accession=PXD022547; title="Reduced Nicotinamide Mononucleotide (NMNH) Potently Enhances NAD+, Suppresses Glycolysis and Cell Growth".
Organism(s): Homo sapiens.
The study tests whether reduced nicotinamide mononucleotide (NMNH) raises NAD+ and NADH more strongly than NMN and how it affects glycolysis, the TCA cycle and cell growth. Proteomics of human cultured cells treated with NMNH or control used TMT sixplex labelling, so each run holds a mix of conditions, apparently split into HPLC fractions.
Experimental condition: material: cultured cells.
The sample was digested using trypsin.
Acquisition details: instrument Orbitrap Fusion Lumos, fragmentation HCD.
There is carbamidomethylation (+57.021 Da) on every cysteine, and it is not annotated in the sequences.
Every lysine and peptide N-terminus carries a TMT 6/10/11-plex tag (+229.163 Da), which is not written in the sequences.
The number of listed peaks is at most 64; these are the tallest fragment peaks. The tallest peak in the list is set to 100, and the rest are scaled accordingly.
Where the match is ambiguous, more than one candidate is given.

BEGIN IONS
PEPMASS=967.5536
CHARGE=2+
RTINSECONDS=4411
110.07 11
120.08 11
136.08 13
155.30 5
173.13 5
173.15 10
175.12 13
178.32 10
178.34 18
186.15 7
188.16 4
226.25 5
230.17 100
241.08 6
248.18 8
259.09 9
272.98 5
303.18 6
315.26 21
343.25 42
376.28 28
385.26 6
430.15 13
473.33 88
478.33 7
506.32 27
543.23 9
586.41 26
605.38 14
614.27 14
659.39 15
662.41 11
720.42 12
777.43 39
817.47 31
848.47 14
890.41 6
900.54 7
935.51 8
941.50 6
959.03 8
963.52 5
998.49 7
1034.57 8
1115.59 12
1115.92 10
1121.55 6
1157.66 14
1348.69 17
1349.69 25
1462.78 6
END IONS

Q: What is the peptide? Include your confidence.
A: IYVGN[Deamidated]ASVAQDIPK (firm, 99%)

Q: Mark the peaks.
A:
376.28	y1
473.33	y2
586.41	y3
900.54	y6
1157.66	y9
343.25	b1
506.32	b2
605.38	b3
662.41	b4
777.43	b5
848.47	b6
935.51	b7
1034.57	b8
1348.69	b11
315.26	a1
478.33	a2
959.03	prec-NH3^2
136.08	Y immonium
230.17	whole tag
1349.69	b11 M+1

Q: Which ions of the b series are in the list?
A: b1, b2, b3, b4, b5, b6, b7, b8 and b11.

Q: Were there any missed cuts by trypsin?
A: It has none.

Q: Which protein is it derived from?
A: Dual specificity protein phosphatase 3 (DUSP3, P51452), residues 37 to 50.

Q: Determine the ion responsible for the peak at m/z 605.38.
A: It is b3 at m/z 605.38: the first 3 residues (IYV), charge 1+.